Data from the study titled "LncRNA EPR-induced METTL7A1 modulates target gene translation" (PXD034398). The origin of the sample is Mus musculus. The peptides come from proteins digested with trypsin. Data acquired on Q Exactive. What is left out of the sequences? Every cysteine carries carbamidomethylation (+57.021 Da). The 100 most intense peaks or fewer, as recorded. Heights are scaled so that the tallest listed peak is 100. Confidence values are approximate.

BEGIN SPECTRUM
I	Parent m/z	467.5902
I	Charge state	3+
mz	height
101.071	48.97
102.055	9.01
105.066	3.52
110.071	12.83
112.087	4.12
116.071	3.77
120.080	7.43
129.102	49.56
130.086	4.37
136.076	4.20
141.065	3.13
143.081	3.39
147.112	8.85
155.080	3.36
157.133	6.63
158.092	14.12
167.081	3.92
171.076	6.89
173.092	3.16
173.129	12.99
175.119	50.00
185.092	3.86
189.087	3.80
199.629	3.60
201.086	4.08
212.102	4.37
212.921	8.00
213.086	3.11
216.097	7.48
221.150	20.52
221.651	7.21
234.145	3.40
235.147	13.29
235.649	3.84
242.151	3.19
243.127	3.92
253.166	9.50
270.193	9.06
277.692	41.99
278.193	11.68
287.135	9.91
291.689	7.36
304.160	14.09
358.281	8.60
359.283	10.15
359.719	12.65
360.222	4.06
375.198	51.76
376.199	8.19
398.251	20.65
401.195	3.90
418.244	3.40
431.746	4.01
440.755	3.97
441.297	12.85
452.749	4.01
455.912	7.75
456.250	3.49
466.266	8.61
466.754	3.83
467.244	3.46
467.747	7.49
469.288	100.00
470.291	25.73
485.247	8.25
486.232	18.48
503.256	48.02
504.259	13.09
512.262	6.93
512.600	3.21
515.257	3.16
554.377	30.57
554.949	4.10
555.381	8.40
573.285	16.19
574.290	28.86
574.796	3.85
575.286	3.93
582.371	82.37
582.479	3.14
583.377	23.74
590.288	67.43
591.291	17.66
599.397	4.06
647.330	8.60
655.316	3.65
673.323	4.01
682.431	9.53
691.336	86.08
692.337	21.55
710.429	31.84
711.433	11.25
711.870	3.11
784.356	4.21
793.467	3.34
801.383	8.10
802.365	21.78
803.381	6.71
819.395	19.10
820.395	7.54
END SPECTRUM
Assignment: LRQALQTSQAER
Posterior probability: 0.99
Molecular formula: C57H101N21O20
Cleavages seen: 10 of 11
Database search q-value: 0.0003
From protein: Cingulin (Cgn, P59242)
Residues: 906-917
Species: Mus musculus
Precursor neutral mass: 1399.749 Da
Order taken from the database: L1-R2
Identified fragments: 101.071 immonium Q; 102.055 immonium E; 112.087 immonium R-NH3; 158.092 y1-NH3; 171.076 TS-H2O internal; 173.092 AE-CO internal; 175.119 y1; 189.087 TS internal; 199.629 b3²⁺; 201.086 AE internal; 216.097 SQ internal; 235.147 b4²⁺; 235.649 b4²⁺ M+1; 242.151 LQ internal; 243.127 y4-H2O²⁺; 253.166 b2-NH3; 270.193 b2; 287.135 y2-NH3; 291.689 b5²⁺; 304.160 y2; 375.198 y3; 376.199 y3 M+1; 398.251 b3; 401.195 y7-H2O²⁺; 440.755 b8-H2O²⁺; 469.288 b4; 470.291 b4 M+1; 485.247 y4-H2O; 486.232 y4-NH3; 503.256 y4; 504.259 y4 M+1; 554.377 a5; 555.381 a5 M+1; 582.371 b5; 583.377 b5 M+1; 590.288 y5; 591.291 y5 M+1; 673.323 y6-H2O; 682.431 a6; 691.336 y6; 692.337 y6 M+1; 710.429 b6; 711.433 b6 M+1; 793.467 b7-H2O; 801.383 y7-H2O; 802.365 y7-NH3; 819.395 y7; 820.395 y7 M+1